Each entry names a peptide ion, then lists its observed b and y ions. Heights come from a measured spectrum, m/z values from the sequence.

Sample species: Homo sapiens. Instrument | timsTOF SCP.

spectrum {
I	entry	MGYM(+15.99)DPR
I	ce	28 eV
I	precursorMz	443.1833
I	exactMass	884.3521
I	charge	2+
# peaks
272.172(100) y2
352.133(9) b3
387.199(7) y3
499.168(7) b4
534.234(11) y4
614.195(3) b5
697.297(22) y5
754.319(26) y6
}

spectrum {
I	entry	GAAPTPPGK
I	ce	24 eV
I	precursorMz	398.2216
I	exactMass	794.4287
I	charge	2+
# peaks
301.187(71) y3
398.240(100) y4
499.287(54) y5
596.340(70) y6
649.330(26) b8
667.377(19) y7
}

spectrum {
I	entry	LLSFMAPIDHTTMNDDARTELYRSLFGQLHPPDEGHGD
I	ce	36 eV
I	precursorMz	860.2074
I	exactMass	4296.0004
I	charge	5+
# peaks
227.175(65) b2
314.207(47) b3
412.164(100) y8²⁺
461.276(49) b4
563.292(58) b10²⁺
592.316(62) b5
663.353(54) b6
664.339(52) b12²⁺
823.322(23) y8
1019.492(82) y18²⁺
1520.239(6) b26²⁺
}

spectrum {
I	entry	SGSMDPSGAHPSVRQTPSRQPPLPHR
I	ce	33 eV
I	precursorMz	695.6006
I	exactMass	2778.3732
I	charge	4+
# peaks
232.093(89) b3
363.133(97) b4
409.231(76) y3
478.160(100) b5
662.245(53) b7
707.389(94) y12²⁺
716.420(31) y6
995.546(57) y17²⁺
}

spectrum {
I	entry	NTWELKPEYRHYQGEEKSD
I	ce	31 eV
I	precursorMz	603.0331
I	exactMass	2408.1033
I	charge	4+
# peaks
349.172(86) y3
402.177(18) b3
478.204(100) y8²⁺
531.220(38) b4
607.257(64) y5
664.278(62) y6
819.363(82) y13²⁺
883.411(90) y14²⁺
939.953(68) y15²⁺
966.455(61) b15²⁺
998.494(50) b8
1004.474(74) y16²⁺
}

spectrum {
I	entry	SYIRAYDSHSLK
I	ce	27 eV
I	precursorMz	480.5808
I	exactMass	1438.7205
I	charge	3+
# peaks
260.197(76) y2
347.229(77) y3
520.288(69) b4
538.778(69) y9²⁺
547.257(74) b9²⁺
590.773(63) b10²⁺
591.325(50) b5
595.320(91) y10²⁺
676.852(100) y11²⁺
686.347(84) y6
754.388(43) b6
869.415(64) b7
}

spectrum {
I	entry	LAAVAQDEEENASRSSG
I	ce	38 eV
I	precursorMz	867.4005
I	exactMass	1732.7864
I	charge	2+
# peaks
256.166(74) b3
355.234(96) b4
406.204(78) y4
426.271(83) b5
493.237(88) y5
554.330(56) b6
564.274(79) y6
669.357(72) b7
678.317(100) y7
798.399(81) b8
807.359(39) y8
927.442(25) b9
936.402(48) y9
1056.484(66) b10
1065.444(76) y10
1180.471(55) y11
1308.530(69) y12
1379.567(39) y13
1549.672(33) y15
}

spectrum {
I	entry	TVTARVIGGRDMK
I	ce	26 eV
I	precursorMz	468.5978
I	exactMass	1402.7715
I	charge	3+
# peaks
265.158(7) b5²⁺
302.171(66) b3
373.208(33) b4
438.242(54) y8²⁺
529.309(55) b5
549.281(51) y4
551.811(100) y10²⁺
602.335(87) y11²⁺
651.869(86) y12²⁺
663.324(83) y6
776.408(72) y7
875.477(34) y8
}

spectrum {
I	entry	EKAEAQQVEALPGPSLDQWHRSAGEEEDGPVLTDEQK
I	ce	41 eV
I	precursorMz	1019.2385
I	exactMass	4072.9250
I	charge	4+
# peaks
404.214(37) y3
442.727(83) b8²⁺
458.225(100) b4
465.251(6) y8²⁺
542.767(40) b10²⁺
599.309(75) b11²⁺
620.289(49) y5
733.373(44) y6
768.389(80) b15²⁺
884.447(56) b8
1197.611(31) b11
1230.585(17) y11
1362.131(40) y24²⁺
}

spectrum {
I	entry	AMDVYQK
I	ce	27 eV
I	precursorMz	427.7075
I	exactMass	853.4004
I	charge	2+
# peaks
318.112(48) b3
417.180(23) b4
438.235(49) y3
537.303(85) y4
652.330(100) y5
783.371(50) y6
}

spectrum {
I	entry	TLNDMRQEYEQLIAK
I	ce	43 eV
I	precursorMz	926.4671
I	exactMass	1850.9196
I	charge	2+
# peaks
331.234(93) y3
572.377(34) y5
731.350(76) b6
1151.515(62) b9
1280.558(100) b10
}

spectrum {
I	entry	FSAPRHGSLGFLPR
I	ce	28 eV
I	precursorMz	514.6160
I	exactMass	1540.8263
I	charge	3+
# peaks
385.256(45) y3
492.275(66) y9²⁺
532.324(67) y4
589.346(100) y5
618.852(70) y11²⁺
635.838(23) b12²⁺
654.370(90) y12²⁺
684.365(59) b13²⁺
696.358(20) b6
697.886(85) y13²⁺
702.430(26) y6
753.379(32) b7
789.462(32) y7
840.411(29) b8
983.542(9) y9
1010.517(55) b10
}